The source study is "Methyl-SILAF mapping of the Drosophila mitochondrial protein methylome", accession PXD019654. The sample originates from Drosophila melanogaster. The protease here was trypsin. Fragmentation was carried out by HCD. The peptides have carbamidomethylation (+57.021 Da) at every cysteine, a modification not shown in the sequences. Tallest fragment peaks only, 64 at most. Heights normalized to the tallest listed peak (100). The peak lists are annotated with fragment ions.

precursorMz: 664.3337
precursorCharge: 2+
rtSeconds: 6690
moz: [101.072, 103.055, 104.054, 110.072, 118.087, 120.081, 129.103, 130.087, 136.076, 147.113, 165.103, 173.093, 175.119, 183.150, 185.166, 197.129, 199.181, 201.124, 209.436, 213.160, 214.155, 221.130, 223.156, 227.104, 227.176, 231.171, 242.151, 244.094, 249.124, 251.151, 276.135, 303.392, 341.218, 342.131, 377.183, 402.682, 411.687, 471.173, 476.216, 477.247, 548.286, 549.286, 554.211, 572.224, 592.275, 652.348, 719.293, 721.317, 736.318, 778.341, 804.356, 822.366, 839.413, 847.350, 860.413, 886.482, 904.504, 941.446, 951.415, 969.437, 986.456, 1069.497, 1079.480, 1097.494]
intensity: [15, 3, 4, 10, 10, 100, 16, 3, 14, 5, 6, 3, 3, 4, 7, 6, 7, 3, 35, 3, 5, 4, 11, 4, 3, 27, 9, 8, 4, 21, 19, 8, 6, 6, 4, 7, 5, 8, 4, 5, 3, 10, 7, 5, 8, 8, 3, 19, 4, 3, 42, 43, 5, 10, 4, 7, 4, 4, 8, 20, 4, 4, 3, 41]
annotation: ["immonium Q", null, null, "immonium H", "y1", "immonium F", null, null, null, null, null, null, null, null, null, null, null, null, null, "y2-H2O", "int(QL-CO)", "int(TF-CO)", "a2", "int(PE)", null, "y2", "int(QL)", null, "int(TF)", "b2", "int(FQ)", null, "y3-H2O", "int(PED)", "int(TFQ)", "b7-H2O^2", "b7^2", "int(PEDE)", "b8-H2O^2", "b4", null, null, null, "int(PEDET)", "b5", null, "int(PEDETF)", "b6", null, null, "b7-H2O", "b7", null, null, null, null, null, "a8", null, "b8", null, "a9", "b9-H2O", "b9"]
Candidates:
1) HLPEDETFQLV: 99%
Theoretical neutral mass: 1326.6456 Da
Precursor mass error: +5.5 ppm
Share of listed intensity explained: 69%
Cleavages seen: 8 of 10
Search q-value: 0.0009
Measured neutral mass: 1326.653 Da
Cleavage: one end was not made by the enzyme
Order not fixed by the main ion series: H1-L2, P3-E4